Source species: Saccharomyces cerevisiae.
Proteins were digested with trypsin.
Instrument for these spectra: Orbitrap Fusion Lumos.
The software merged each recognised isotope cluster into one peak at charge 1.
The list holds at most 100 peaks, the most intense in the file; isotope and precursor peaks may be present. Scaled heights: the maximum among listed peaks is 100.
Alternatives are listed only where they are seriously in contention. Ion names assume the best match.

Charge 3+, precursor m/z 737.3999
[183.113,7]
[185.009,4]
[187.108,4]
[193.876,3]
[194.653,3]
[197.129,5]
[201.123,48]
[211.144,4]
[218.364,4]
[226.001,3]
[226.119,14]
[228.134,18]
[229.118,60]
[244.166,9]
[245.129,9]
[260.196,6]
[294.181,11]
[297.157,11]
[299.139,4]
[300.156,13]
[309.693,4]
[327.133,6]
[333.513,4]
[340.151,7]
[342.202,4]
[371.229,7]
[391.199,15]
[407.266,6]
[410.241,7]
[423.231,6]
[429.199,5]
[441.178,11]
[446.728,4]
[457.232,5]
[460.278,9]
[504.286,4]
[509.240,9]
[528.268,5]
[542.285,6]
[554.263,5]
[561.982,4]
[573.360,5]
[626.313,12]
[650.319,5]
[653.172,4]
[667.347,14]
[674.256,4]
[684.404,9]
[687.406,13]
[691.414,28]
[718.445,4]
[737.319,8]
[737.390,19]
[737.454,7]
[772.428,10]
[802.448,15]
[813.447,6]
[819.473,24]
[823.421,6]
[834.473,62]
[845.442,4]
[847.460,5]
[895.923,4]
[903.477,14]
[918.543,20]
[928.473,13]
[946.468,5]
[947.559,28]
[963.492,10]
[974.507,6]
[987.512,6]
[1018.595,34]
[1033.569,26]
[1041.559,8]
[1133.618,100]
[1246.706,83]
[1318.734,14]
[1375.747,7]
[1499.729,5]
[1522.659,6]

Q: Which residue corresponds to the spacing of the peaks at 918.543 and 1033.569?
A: The gap is 115.026, which matches aspartate (D), residue mass 115.027.

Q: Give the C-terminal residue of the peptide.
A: Lysine [K].

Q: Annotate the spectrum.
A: y2 = 294.181, y3 = 407.266, y6 = 691.414, y7 = 819.473, y7^2 = 410.241, y8 = 918.543, y9 = 1033.569, y12 = 1318.734, y14^2 = 772.428, b2 = 228.134, b3 = 391.199, b4 = 554.263, b5 = 667.347, b8 = 963.492, y7-17 = 802.448, b5-17 = 650.319, b8-17 = 946.468, internal-PQA = 297.157, internal-NYY = 441.178, internal-PQALTD = 626.313

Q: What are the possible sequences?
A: LNYYLPQALTDVQGNLLFK
Confidence: 99%

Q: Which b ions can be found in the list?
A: b2, b3, b4, b5 and b8.

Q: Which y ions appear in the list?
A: y2, y3, y6, y7, y8, y9, y12 and y14.